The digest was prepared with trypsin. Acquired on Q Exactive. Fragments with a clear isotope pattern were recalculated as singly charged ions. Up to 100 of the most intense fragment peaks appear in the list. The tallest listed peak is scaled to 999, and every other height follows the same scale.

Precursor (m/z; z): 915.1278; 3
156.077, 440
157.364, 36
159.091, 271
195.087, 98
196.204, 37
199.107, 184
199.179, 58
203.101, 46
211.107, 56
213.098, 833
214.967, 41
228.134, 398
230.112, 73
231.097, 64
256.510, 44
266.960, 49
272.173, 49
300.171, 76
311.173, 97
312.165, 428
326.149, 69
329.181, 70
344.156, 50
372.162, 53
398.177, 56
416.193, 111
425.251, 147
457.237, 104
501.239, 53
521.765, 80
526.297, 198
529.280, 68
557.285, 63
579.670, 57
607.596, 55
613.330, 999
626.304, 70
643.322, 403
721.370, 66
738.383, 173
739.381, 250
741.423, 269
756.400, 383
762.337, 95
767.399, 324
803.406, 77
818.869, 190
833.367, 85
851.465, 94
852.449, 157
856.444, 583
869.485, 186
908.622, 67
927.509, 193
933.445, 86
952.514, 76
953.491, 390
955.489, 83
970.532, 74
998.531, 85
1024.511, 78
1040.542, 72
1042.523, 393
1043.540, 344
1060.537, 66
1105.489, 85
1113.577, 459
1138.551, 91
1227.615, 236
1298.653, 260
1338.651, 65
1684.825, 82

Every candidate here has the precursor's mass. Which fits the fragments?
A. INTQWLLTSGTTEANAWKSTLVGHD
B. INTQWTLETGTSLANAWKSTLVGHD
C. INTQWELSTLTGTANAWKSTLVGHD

Choose A, INTQWLLTSGTTEANAWKSTLVGHD. b and y ions with a match: 14 for A, 11 for B and 11 for C.

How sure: 99%
Fragment assignments: 856.44 is y8; 1113.58 is y10; 312.17 is y6-H2O²⁺; 643.32 is b5; 228.13 is b2; 1042.52 is y9; 953.49 is b8-NH3; 756.40 is b6; 159.09 is imm(W); 1298.65 is y12; 739.38 is b6-NH3; 1227.62 is y11; 869.49 is b7; 738.38 is b6-H2O; 852.45 is b7-NH3; 416.19 is int. TQW; 457.24 is b4; 195.09 is int. GH; 311.17 is b3-H2O; 851.47 is b7-H2O; 1684.83 is b16-NH3; 521.77 is y9²⁺; 1024.51 is y9-H2O; 300.17 is int. WL; 952.51 is b8-H2O; 970.53 is b8; 230.11 is int. TQ; 1040.54 is b9-NH3; 626.30 is b5-NH3; 329.18 is b3; 231.10 is int. TE; 557.29 is y10²⁺; 211.11 is b2-NH3; 344.16 is int. NTQ; 272.17 is int. WL-CO; 203.10 is int. TT